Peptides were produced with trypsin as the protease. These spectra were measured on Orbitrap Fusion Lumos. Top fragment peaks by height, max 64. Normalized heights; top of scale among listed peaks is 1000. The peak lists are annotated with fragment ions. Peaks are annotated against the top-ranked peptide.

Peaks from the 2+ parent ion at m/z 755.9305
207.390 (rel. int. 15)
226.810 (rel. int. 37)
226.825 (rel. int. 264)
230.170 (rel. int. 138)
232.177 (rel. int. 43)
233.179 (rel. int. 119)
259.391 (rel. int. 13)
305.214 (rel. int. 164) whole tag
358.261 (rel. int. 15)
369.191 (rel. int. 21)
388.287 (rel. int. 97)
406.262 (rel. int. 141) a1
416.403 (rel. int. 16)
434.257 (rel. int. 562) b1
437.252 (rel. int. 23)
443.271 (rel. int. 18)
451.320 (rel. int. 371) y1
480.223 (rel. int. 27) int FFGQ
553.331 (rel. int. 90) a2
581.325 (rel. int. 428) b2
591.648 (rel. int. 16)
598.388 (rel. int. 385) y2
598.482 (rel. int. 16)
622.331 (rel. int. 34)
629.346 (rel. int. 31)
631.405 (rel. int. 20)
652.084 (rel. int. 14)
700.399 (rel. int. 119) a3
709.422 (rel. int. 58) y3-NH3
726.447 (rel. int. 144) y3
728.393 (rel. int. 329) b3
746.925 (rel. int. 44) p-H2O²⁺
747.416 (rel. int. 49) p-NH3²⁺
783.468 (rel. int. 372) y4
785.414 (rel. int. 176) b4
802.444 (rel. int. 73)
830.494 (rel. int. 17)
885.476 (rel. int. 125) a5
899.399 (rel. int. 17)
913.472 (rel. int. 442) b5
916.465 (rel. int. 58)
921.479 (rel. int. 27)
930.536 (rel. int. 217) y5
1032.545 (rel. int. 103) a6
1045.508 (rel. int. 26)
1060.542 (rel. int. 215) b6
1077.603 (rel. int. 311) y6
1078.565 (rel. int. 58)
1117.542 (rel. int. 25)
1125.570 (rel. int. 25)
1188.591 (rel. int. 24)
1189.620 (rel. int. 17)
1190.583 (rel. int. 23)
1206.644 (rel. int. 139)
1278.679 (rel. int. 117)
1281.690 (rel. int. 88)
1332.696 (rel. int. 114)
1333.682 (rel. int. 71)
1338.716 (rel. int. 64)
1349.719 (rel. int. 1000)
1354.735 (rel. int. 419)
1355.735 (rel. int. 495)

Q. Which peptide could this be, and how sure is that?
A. [+304.2071]-EFFGQFK[+304.2071] 99%

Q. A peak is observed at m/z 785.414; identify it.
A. m/z 785.414, ion b4, the first 4 residues (EFFG), charge 1+.

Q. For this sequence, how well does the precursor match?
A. The m/z should be 755.9311 in theory, so the error is -0.8 ppm.

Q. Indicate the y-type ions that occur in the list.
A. y1, y2, y3, y4, y5 and y6.